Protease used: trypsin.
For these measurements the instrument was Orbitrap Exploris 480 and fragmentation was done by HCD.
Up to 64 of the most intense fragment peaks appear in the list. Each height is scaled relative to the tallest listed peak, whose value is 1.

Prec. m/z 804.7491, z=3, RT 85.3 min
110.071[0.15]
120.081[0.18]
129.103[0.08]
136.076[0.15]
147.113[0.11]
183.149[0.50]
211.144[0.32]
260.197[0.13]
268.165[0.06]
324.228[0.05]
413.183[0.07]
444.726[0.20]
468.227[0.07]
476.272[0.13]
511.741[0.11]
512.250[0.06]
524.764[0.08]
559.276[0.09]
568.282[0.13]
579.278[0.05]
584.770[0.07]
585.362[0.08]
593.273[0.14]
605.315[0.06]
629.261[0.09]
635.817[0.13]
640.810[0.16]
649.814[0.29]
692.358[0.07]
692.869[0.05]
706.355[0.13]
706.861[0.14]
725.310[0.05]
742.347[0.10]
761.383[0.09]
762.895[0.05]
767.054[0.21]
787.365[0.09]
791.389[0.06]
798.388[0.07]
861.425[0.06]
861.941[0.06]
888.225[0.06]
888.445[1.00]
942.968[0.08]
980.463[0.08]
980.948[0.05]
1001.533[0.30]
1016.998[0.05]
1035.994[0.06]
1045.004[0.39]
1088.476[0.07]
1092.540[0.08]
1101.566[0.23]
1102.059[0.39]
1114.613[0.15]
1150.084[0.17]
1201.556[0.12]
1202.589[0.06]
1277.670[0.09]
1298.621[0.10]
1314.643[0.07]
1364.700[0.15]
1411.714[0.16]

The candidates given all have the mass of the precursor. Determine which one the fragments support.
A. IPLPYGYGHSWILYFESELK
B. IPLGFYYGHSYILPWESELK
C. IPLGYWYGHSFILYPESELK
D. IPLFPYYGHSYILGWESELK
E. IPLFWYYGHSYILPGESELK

It is B, IPLGFYYGHSYILPWESELK. Counting the matched b and y ions gives 10 for A, 24 for B, 9 for C, 10 for D and 9 for E.

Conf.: 0.99
Annotation:
888.445 → y7
183.149 → a2
1045.004 → y17++
211.144 → b2
1001.533 → y8
649.814 → b11++
767.054 → y19+++
444.726 → y7++
120.081 → F immonium
1150.084 → y19++
1411.714 → b12
640.810 → b11-H2O++
110.071 → H immonium
1114.613 → y9
1364.700 → y11
136.076 → Y immonium
706.861 → b12++ M+1
706.355 → b12++
568.282 → b10++
260.197 → y2
476.272 → y4
147.113 → y1
1298.621 → b11
1277.670 → y10
629.261 → PWESE internal
559.276 → b10-H2O++
129.103 → y1-H2O
1092.540 → y18-H2O++
942.968 → y15++
524.764 → b9++
413.183 → PWE internal
268.165 → PLG internal
1035.994 → y17-H2O++
791.389 → y6
605.315 → y5
861.425 → y14++
324.228 → b3
762.895 → b13++